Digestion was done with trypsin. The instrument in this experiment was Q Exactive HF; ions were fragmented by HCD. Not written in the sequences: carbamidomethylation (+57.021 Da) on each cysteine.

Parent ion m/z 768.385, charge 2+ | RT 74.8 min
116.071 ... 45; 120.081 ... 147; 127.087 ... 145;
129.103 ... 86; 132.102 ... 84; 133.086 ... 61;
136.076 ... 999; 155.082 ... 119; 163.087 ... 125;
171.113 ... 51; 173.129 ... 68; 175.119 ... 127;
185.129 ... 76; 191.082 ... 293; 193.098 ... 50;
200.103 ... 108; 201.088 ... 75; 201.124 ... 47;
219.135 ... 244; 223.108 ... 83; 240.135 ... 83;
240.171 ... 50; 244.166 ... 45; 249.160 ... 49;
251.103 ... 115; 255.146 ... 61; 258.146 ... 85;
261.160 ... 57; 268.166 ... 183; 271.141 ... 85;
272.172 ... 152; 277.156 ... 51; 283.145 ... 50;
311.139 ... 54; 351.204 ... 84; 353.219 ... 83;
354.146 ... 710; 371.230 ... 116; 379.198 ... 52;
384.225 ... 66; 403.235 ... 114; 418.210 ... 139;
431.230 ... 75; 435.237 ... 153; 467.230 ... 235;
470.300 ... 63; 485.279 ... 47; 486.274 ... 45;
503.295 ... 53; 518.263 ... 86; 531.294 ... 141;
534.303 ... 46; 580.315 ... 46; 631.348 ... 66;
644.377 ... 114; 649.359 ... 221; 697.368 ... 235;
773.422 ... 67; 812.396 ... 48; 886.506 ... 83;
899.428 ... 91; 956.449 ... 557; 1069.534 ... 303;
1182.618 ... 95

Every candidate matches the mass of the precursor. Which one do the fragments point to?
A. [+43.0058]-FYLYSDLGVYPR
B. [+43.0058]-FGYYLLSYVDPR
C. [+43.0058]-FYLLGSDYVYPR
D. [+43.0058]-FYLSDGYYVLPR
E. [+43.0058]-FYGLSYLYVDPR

C. How many b and y ions does each candidate match? 9 for A, 4 for B, 14 for C, 7 for D and 6 for E.

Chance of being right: 90%
What each peak is:
175.119: y1
272.172: y2
435.237: y3
534.303: y4
697.368: y5
812.396: y6
899.428: y7
956.449: y8
1069.534: y9
1182.618: y10
191.082: b1
354.146: b2
467.230: b3
580.315: b4
255.146: y2-NH3
418.210: y3-NH3
163.087: a1
171.113: int. LG
240.135: int. LGS-H2O
249.160: int. YL-CO
258.146: int. LGS
277.156: int. YL
371.230: int. LLGS
120.081: immonium F
136.076: immonium Y